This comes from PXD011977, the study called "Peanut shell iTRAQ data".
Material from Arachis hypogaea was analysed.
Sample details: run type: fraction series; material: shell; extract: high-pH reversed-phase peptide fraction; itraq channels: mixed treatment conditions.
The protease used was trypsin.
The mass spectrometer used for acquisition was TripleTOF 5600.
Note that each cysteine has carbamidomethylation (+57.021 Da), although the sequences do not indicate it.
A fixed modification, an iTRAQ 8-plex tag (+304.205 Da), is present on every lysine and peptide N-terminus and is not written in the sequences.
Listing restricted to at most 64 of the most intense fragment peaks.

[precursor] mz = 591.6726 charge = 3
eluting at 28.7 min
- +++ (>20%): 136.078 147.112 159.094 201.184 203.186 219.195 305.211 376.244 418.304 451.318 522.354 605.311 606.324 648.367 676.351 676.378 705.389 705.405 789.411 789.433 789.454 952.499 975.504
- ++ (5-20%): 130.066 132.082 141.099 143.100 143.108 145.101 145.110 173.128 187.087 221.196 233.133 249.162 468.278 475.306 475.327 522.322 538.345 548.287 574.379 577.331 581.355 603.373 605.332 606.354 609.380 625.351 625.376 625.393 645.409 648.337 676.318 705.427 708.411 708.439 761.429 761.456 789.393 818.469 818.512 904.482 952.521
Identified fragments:
451.318 y1 +K
522.354 y2 +A
708.439 y3 +W
548.287 b3 +GGE
605.311 b4 +G
676.351 b5 +A
789.433 b6 +I
952.499 b7 +Y
136.078 imm. Y
159.094 imm. W
305.211 whole tag
Best candidate: GGEGAIYLWAK (firm)
PTMs: only the fixed ones | Elemental formula: C69[13C]14H129N19[15N]2O21 | Precursor mass error: -6.9 ppm | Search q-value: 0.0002